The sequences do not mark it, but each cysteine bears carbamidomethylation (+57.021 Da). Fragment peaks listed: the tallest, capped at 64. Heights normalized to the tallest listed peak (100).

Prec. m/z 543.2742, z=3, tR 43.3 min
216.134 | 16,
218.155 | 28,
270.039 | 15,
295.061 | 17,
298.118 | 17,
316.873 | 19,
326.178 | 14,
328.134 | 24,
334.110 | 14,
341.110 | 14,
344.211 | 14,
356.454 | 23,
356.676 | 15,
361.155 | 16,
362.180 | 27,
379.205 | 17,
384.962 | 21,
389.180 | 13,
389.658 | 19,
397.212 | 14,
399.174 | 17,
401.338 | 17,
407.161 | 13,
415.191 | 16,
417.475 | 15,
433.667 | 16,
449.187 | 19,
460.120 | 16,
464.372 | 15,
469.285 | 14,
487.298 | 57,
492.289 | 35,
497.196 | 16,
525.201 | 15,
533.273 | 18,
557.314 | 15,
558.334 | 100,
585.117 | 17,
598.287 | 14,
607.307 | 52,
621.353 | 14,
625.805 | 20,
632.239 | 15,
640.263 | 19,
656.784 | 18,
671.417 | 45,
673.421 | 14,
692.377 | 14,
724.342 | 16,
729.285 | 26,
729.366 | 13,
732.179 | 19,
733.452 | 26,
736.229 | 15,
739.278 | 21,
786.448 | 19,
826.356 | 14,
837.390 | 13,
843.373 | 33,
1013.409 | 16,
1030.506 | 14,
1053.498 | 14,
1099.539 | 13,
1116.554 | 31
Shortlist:
1. DIWPSNEDIAALQR - 90%
Formula: C71H110N20O24
Ion assignments:
y4 487.30
y5 558.33
y6 671.42
y7 786.45
y10 1116.55
y11++ 607.31
b3 415.19
y4-H2O 469.29
y10-NH3 1099.54

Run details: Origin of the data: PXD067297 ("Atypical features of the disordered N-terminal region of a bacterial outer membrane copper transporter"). Species sampled: Caulobacter vibrioides NA1000. The sample: strain: NA1000; medium: PYE. Proteolytic enzyme: trypsin. Measured on timsTOF Pro.